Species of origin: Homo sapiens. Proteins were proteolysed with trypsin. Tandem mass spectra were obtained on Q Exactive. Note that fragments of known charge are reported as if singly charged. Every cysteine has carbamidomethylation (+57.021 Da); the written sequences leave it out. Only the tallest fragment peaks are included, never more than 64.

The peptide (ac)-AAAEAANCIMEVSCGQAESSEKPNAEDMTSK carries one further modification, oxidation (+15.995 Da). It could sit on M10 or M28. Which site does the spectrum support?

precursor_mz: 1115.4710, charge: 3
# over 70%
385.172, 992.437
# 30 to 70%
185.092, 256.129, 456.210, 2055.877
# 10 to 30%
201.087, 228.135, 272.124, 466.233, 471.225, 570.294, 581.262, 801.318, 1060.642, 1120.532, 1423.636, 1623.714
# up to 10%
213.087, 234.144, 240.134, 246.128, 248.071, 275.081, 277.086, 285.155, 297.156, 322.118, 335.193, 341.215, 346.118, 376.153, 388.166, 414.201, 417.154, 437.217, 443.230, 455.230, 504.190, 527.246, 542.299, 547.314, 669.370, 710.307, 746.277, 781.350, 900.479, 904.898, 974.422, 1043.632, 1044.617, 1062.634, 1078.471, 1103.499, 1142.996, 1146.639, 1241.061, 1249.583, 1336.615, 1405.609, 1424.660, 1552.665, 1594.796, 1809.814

Answer: M10 ((ac)-AAAEAANCIM(ox)EVSCGQAESSEKPNAEDMTSK). Judged by y9 at 992.437, y15 at 1623.714 and y19 at 2055.877, the fit is to M10 and not to M28.

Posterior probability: 0.99
Peak labels: 185.092 [b2], 201.087 [AE internal], 228.135 [a3], 234.144 [y2], 248.071 [SC internal], 256.129 [b3], 272.124 [AAE internal], 275.081 [NC internal], 277.086 [M(ox)E internal], 335.193 [y3], 346.118 [ANC internal], 376.153 [M(ox)EV internal], 385.172 [b4], 388.166 [NCI internal], 417.154 [AANC internal], 456.210 [b5], 466.233 [y4], 527.246 [b6], 581.262 [y5], 710.307 [y6], 781.350 [y7], 801.318 [b8], 904.898 [y17^2+], 974.422 [y9-H2O], 992.437 [y9], 1103.499 [y10-NH3], 1120.532 [y10], 1249.583 [y11], 1336.615 [y12], 1405.609 [y13-H2O], 1423.636 [y13], 1552.665 [y14], 1623.714 [y15], 2055.877 [y19]